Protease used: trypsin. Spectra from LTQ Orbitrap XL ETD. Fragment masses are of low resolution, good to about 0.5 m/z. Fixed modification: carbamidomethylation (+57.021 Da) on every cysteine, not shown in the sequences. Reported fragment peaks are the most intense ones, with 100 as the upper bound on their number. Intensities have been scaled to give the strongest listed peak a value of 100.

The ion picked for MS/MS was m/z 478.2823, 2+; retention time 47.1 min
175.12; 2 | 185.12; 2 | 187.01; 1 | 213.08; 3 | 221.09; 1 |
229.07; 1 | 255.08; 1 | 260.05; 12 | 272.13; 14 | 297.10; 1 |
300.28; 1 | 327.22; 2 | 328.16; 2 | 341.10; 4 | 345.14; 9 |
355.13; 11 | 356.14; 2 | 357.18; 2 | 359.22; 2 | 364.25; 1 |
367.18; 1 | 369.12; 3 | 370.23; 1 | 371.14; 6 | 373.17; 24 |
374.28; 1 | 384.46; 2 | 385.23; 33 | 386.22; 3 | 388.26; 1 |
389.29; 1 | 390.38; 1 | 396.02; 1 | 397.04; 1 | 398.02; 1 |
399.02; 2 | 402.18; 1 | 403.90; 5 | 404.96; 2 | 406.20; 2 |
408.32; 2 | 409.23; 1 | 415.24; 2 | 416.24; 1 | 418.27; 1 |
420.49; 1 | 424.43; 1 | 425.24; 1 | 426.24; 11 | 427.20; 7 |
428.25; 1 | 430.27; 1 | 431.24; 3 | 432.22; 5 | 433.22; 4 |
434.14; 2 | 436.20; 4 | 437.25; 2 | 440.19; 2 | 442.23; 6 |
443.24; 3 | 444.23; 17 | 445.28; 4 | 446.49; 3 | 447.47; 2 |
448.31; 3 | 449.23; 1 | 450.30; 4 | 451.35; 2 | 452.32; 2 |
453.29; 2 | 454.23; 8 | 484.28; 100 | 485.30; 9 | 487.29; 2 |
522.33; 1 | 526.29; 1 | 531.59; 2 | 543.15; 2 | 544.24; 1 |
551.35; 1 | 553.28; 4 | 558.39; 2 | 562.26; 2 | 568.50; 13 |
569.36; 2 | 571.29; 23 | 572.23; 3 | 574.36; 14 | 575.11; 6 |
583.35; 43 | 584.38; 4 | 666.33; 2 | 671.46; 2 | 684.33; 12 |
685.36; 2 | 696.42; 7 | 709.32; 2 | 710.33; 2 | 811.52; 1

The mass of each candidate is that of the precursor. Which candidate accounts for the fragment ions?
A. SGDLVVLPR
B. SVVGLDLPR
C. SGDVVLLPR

SGDLVVLPR, labeled A.

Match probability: 99%
Fragment ions:
| m/z | ion |
|---|---|
| 484.28 | y4 |
| 583.35 | y5 |
| 385.23 | y3 |
| 373.17 | b4 |
| 571.29 | b6 |
| 444.23 | a5 |
| 272.13 | y2 |
| 684.33 | b7 |
| 260.05 | b3 |
| 355.13 | b4-H2O |
| 345.14 | a4 |
| 485.30 | y4 iso1 |
| 454.23 | b5-H2O |
| 696.42 | y6 |
| 584.38 | y5 iso1 |
| 553.28 | b6-H2O |
| 572.23 | b6 iso1 |
| 386.22 | y3 iso1 |
| 666.33 | b7-H2O |
| 356.14 | b4-H2O iso1 |
| 685.36 | b7 iso1 |
| 374.28 | b4 iso1 |